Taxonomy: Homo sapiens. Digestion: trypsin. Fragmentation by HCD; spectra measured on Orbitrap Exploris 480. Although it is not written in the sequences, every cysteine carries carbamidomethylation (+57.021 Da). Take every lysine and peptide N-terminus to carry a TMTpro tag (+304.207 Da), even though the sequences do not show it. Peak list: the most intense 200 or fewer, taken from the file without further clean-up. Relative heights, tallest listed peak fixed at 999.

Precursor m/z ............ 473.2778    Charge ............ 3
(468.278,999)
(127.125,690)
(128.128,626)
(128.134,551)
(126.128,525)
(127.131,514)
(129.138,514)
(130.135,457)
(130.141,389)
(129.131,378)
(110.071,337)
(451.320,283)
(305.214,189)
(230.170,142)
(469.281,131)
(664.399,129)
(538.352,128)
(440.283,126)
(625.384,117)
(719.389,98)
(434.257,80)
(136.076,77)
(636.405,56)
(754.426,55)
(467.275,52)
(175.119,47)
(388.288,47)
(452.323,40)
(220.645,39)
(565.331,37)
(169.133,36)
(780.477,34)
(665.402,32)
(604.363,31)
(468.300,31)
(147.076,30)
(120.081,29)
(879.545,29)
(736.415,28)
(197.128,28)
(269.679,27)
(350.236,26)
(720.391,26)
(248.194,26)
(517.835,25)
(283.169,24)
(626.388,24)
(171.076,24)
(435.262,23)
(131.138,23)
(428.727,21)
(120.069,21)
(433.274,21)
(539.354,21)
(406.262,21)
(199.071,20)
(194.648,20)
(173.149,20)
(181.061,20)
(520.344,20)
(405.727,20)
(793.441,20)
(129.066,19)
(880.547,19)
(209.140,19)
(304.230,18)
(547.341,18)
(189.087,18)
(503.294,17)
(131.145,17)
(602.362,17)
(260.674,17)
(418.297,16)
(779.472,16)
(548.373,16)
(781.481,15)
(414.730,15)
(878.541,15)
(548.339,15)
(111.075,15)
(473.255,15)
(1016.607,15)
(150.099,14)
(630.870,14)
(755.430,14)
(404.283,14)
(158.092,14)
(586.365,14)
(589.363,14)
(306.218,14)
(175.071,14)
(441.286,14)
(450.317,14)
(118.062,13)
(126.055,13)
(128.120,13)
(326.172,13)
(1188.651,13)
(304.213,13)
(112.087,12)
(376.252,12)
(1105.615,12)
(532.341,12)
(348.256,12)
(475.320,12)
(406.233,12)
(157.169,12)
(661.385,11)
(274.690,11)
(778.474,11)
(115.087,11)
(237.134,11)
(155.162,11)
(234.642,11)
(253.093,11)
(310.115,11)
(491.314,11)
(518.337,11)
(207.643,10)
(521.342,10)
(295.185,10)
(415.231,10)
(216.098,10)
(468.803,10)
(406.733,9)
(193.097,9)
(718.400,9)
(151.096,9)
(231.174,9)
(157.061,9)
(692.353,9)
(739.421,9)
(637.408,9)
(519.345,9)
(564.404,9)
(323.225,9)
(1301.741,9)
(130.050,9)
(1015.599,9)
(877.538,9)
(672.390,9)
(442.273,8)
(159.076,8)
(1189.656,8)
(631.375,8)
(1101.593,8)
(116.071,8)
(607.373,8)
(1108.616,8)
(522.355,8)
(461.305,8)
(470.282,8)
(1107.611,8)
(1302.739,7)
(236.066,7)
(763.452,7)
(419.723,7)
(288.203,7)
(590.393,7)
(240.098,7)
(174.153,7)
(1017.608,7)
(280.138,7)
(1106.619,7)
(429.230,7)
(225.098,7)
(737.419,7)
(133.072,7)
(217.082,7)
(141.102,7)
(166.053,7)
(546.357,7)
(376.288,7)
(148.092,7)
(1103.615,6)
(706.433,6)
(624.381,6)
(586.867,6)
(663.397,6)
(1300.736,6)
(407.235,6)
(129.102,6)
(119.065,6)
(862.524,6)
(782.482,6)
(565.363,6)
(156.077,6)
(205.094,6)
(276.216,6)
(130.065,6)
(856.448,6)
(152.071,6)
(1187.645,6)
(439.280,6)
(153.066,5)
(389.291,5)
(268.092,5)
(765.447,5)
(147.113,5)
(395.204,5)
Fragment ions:
reporter 126.128
reporter 127.125
reporter 127.131
reporter 128.128
reporter 128.134
reporter 129.131
reporter 129.138
reporter 130.135
reporter 130.141
reporter 131.138
reporter 131.145
immonium Y 136.076
internal SS-CO 147.076
internal SS-H2O 157.061
internal PV-CO 169.133
internal SS 175.071
internal ES-CO 189.087
internal PV 197.128
internal ES-H2O 199.071
internal ES 217.082
y2-H2O^2 260.674
y2^2 269.679
tag ion 305.214
tag ion+i 306.218
internal PVE 326.172
a1 440.283
a1+i 441.286
y1 451.320
y1+i 452.323
parent-H2O^3 467.275
b1 468.278
b1+i 469.281
b1+2i 470.282
y2-H2O 520.344
y2 538.352
y2+i 539.354
b2 565.331
y3-H2O 607.373
y3 625.384
y3+i 626.388
a3 636.405
a3+i 637.408
b3 664.399
b3+i 665.402
y4-H2O 736.415
y4-H2O+i 737.419
y4 754.426
y4+i 755.430
a4 765.447
b4 793.441
Candidates:
  YPVESSK: 0.99
PTMs: only the fixed ones
Elemental formula: C52[13C]14H106N10[15N]4O19
Theoretical neutral mass: 1416.8110 Da
Precursor error: +0.4 ppm
Bond coverage: 6 of 6
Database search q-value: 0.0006
Measured neutral mass: 1416.812 Da